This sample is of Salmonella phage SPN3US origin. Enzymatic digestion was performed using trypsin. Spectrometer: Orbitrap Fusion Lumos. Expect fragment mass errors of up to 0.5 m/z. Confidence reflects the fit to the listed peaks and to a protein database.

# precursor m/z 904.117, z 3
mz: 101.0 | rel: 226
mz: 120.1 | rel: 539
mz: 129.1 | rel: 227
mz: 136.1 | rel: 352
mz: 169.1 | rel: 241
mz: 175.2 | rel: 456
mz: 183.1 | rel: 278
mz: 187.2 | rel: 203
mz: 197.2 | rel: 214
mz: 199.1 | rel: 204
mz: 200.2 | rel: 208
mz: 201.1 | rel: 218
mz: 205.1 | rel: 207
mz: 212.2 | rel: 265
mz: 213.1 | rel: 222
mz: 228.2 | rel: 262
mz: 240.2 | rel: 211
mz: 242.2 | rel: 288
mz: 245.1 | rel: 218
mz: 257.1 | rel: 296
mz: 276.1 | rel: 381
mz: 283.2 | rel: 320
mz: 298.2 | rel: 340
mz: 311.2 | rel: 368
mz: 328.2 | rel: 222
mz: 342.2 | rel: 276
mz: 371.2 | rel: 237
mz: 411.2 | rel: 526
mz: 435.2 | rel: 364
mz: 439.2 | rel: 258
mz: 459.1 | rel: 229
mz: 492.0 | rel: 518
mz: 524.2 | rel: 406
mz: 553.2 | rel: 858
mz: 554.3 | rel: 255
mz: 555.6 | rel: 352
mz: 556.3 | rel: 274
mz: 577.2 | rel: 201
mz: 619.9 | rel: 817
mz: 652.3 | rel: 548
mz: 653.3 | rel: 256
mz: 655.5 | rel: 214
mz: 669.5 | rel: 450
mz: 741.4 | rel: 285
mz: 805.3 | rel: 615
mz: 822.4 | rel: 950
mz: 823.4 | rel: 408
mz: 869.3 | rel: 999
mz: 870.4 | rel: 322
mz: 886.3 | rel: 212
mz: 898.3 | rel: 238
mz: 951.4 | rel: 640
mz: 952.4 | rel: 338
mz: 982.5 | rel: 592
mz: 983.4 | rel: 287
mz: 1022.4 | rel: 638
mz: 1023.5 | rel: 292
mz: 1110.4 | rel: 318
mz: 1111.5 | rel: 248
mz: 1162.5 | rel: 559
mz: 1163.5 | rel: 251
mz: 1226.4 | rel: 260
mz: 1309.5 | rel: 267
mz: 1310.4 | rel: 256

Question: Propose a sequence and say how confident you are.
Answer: IPAEIGC(+57.02)QLQQVFGM(+15.99)AEGLVNYTR
Certainty: 0.98

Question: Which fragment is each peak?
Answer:
mz,ion
120.1,immonium F
136.1,immonium Y
175.2,y1
183.1,a2
276.1,y2
371.2,b7 2+
411.2,b4
439.2,y3
524.2,b5
553.2,y4
554.3,y4 13C
652.3,y5
653.3,y5 13C
669.5,b12 2+
741.4,b7
822.4,y7
823.4,y7 13C
869.3,b8
870.4,b8 13C
898.3,precursor-H2O 3+
951.4,y8
952.4,y8 13C
982.5,b9
983.4,b9 13C
1022.4,y9
1023.5,y9 13C
1110.4,b10
1111.5,b10 13C
1226.4,y11

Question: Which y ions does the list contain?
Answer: y1, y2, y3, y4, y5, y7, y8, y9 and y11.